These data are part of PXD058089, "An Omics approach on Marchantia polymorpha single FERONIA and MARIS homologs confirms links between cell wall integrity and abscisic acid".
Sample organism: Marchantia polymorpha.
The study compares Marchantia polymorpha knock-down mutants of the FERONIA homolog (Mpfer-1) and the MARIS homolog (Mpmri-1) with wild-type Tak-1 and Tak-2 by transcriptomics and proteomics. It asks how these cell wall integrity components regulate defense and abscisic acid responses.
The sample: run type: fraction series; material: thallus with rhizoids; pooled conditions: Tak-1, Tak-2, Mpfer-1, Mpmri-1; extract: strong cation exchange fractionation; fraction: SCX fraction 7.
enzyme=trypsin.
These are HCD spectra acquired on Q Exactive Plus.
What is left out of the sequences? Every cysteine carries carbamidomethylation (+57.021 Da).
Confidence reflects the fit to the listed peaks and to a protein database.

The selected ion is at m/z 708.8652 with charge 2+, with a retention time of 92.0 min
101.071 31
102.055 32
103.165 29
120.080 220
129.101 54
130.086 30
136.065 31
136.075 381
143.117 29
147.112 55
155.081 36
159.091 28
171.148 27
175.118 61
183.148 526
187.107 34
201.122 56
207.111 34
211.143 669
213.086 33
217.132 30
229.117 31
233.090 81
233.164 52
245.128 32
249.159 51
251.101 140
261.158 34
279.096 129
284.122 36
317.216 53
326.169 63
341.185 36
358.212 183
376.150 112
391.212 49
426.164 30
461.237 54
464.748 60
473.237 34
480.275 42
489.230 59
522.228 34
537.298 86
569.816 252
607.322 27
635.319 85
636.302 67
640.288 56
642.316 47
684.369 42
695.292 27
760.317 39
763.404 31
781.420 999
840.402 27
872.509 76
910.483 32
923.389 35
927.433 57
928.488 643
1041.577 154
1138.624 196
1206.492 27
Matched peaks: 147.112 y1; 317.216 y3; 480.275 y4; 537.298 y5; 684.369 y6; 781.420 y7; 391.212 y7++; 928.488 y8; 464.748 y8++; 1041.577 y9; 1138.624 y10; 569.816 y10++; 279.096 b2; 376.150 b3; 489.230 b4; 636.302 b5; 129.101 y1-H2O; 130.086 y1-NH3; 251.101 a2; 461.237 a4; 183.148 internal-PL-CO; 211.143 internal-PL; 213.086 internal-DP; 217.132 internal-FP-CO; 233.164 internal-LF-CO; 245.128 internal-FP; 261.158 internal-LF; 326.169 internal-DPL; 358.212 internal-PLF; 473.237 internal-DPLF; 522.228 internal-PFGYG; 635.319 internal-PFGYGL; 120.080 imm F; 136.075 imm Y
Rank 1: YDPLFPFGYGLK
How sure: 0.99
Formula: C72H97N13O17 | Theoretical neutral mass: 1415.7125 Da | Precursor mass error: +2.3 ppm | Share of listed intensity explained: 83% | Bond coverage: 9 of 11 | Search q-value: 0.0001 | Order taken from the database: Y1-D2, G10-L11